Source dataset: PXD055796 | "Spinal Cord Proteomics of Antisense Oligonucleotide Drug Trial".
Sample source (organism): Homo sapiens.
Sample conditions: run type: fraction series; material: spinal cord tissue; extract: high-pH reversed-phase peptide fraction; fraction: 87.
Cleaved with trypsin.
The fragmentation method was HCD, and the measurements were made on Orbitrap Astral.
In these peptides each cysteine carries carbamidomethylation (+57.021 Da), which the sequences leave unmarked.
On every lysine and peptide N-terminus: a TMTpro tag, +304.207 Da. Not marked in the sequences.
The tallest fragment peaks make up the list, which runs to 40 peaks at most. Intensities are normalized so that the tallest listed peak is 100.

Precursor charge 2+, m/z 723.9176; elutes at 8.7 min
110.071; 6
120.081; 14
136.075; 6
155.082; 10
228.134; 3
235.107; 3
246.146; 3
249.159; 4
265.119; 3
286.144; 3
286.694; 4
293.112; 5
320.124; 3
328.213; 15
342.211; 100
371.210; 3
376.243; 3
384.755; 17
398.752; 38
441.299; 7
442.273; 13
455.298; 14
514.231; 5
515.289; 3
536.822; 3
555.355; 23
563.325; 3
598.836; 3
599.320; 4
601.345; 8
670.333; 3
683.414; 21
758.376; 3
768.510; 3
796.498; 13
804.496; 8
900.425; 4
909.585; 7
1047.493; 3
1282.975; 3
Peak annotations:
  246.146 y_2 +IN
  442.273 b_1 +H
  555.355 b_2 +L
  683.414 b_3 +Q
  796.498 b_4 +I
  398.752 b_4(2+)
  909.585 b_5 +I
  455.298 b_5(2+)
  536.822 b_6(2+) +Y
  601.345 b_7(2+) +E
  228.134 y_2-18
  110.071 Imm-H
  136.075 Imm-Y
Ranking:
#1 HLQIIYEIN	secure
Chemical formula: C61[13C]7H108N14[15N]2O18
Calculated monoisotopic mass: 1445.8203 Da
Termini: one end was not made by the enzyme